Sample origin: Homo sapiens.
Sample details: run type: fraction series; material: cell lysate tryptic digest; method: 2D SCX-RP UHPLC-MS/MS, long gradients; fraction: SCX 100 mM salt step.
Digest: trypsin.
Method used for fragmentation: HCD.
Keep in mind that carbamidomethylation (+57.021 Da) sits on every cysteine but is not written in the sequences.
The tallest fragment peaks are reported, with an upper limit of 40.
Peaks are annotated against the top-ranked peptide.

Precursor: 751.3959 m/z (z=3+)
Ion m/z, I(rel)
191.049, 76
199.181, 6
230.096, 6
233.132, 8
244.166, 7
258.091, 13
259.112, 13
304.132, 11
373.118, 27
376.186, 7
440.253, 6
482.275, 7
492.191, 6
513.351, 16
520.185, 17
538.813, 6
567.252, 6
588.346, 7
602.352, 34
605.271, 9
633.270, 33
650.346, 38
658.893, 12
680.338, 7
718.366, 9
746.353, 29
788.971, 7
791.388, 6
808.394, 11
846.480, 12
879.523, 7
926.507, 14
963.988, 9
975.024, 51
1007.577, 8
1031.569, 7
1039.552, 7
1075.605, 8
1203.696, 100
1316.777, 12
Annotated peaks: 513.35 = y4, 879.52 = y7, 1007.58 = y8, 1203.70 = y10, 602.35 = y10++, 1316.78 = y11, 658.89 = y11++, 788.97 = y13++, 846.48 = y14++, 926.51 = y15++, 975.02 = y16++, 1031.57 = y17++, 191.05 = b1, 304.13 = b2, 230.10 = PC-CO internal, 258.09 = PC internal, 373.12 = PCD internal, 376.19 = DFL internal, 520.19 = PCDF internal, 633.27 = PCDFL internal, 746.35 = PCDFLI internal
Possible identities:
  (carb)-M(ox)IPCDFLIPVQTQHPIRK - high, 99%
Chemical formula: C100H162N28O27S2; Monoisotopic mass: 2251.1606 Da; Mass error: +2.4 ppm; Matched intensity: 74%; From protein: Glucose-6-phosphate isomerase (GPI, P06744); Organism: Homo sapiens; Order taken from the database: F6-L7, P9-V10, T12-H14, P15-K18